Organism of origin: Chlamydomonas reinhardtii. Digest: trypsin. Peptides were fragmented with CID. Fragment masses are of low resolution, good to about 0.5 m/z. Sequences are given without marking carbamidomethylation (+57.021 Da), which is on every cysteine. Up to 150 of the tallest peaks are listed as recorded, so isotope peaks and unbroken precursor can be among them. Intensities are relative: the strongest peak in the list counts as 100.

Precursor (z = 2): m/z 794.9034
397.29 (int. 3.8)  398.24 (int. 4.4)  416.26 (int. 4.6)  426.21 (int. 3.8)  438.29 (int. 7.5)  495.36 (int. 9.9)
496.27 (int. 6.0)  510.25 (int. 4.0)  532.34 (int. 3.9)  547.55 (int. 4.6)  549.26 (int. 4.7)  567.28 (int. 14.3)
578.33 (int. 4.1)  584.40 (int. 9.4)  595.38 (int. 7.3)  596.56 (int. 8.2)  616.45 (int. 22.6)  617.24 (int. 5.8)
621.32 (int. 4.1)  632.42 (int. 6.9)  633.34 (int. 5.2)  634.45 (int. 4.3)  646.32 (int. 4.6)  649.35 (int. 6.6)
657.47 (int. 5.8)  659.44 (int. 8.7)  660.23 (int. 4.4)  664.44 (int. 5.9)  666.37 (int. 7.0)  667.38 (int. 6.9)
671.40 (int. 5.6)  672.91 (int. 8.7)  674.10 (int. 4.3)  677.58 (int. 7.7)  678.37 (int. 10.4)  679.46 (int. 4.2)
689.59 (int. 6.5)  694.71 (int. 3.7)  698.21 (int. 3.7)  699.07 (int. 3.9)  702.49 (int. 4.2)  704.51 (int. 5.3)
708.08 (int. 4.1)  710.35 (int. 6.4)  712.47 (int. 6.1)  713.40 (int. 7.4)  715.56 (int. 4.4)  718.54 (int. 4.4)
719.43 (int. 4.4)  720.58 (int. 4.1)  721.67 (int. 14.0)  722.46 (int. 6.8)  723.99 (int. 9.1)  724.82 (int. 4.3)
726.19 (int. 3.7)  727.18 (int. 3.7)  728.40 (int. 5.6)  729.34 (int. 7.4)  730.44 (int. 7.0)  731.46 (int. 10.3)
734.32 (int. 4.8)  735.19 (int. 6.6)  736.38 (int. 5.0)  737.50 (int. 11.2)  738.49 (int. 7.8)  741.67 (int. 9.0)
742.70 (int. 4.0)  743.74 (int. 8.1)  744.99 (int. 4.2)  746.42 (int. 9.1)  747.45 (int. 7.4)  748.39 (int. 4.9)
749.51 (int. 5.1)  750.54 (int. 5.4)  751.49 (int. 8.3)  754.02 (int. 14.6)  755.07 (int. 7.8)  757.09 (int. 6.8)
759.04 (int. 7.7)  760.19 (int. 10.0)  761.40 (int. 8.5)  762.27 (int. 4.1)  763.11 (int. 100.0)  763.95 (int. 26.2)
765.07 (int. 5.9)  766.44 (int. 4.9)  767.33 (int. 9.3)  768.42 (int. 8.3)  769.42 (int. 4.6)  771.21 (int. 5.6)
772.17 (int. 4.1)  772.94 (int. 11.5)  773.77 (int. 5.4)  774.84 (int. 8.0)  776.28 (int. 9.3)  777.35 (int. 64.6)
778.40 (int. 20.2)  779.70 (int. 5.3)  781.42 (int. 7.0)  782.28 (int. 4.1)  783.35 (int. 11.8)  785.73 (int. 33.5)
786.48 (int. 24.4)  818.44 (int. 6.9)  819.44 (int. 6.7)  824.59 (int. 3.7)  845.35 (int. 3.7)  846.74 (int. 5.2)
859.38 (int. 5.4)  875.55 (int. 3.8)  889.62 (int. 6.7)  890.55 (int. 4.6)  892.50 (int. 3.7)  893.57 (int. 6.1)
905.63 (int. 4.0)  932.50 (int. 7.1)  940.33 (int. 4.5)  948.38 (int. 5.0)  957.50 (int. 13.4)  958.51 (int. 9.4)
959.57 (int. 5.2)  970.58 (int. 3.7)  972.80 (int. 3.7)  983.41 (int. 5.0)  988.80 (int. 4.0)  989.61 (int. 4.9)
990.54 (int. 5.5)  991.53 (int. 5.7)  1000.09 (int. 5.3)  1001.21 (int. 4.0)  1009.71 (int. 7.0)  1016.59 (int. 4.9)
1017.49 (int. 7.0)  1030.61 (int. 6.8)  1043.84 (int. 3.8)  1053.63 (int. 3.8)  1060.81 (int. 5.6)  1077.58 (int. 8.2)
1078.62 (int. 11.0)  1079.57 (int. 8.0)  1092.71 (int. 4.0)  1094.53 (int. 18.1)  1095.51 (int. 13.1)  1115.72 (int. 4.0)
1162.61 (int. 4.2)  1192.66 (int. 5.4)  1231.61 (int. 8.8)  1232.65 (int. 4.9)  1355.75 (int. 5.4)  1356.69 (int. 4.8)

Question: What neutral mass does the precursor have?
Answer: 1587.792 Da, the result of (m/z minus 1.00728) times 2.

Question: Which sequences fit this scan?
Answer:
- FPIHHSNVM(ox)LYSK	near certain

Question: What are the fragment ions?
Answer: [(785.73, "parent-H2O++"), (616.45, "y10++"), (1094.53, "y9"), (957.50, "y8"), (1095.51, "y9 iso1"), (678.37, "b11++"), (495.36, "b4"), (958.51, "y8 iso1"), (1231.61, "y10"), (672.91, "y11++"), (1077.58, "y9-NH3"), (932.50, "b8"), (632.42, "b5"), (657.47, "y5"), (1192.66, "b10"), (1355.75, "b11"), (1232.65, "y10 iso1"), (1356.69, "b11 iso1"), (510.25, "y4"), (397.29, "y3")]

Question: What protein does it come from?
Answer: KOW domain-containing protein (CHLRE_16g652550v5, A8J9D9), residues 128 to 140.